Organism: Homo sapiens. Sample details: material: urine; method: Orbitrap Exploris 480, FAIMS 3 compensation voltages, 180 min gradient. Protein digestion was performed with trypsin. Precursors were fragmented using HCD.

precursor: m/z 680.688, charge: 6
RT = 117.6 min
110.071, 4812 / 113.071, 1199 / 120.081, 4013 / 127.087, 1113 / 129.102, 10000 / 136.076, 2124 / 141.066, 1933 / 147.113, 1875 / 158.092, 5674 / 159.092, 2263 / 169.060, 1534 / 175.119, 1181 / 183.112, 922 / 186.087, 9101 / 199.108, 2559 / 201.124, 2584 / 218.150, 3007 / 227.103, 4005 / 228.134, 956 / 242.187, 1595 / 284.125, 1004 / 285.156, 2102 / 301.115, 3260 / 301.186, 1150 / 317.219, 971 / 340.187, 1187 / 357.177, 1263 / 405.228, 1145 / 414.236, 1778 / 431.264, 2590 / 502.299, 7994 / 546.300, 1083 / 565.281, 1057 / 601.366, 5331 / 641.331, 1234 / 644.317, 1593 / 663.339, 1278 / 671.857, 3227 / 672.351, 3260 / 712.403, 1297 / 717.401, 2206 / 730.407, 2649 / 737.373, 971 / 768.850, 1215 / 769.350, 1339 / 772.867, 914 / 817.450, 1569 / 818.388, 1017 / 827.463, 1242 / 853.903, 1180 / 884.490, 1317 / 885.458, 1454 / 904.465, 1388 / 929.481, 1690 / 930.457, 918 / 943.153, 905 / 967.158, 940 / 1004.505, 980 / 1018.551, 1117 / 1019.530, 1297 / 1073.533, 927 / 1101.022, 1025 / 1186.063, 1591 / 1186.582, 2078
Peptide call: NADLQVLKPEPELVYEDLRGSVTFHC[Carbamidomethyl]ALGPEVANVAK [90%]
PTMs: carbamidomethylation on C26
Chemical formula: C181H288N48O57S
Monoisotopic mass: 4078.0834 Da
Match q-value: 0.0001
From protein: Polymeric immunoglobulin receptor (PIGR, P01833)
Position in protein: 232-268
Organism: Homo sapiens
Fragment annotation:
110.071, 4812 immonium H / 113.071, 1199 ? / 120.081, 4013 immonium F / 127.087, 1113 ? / 129.102, 10000 y1-H2O / 136.076, 2124 immonium Y / 141.066, 1933 ? / 147.113, 1875 y1 / 158.092, 5674 a2 / 159.092, 2263 ? / 169.060, 1534 b2-NH3 / 175.119, 1181 ? / 183.112, 922 ? / 186.087, 9101 b2 / 199.108, 2559 PE-CO internal / 201.124, 2584 y2-NH3 / 218.150, 3007 y2 / 227.103, 4005 PE internal / 228.134, 956 QV internal / 242.187, 1595 LK internal / 284.125, 1004 GPE internal / 285.156, 2102 VAN internal / 301.115, 3260 b3 / 301.186, 1150 y6^2+ / 317.219, 971 y3 / 340.187, 1187 PEL internal / 357.177, 1263 DLQ internal / 405.228, 1145 y8-H2O^2+ / 414.236, 1778 y8^2+ / 431.264, 2590 y4 / 502.299, 7994 y5 / 546.300, 1083 ? / 565.281, 1057 ? / 601.366, 5331 y6 / 641.331, 1234 b6 / 644.317, 1593 ? / 663.339, 1278 ? / 671.857, 3227 ? / 672.351, 3260 ? / 712.403, 1297 y7-H2O / 717.401, 2206 ? / 730.407, 2649 y7 / 737.373, 971 ? / 768.850, 1215 ? / 769.350, 1339 ? / 772.867, 914 ? / 817.450, 1569 ? / 818.388, 1017 ? / 827.463, 1242 y8 / 853.903, 1180 ? / 884.490, 1317 y9 / 885.458, 1454 ? / 904.465, 1388 ? / 929.481, 1690 ? / 930.457, 918 ? / 943.153, 905 ? / 967.158, 940 ? / 1004.505, 980 b26^3+ / 1018.551, 1117 ? / 1019.530, 1297 ? / 1073.533, 927 ? / 1101.022, 1025 ? / 1186.063, 1591 ? / 1186.582, 2078 ?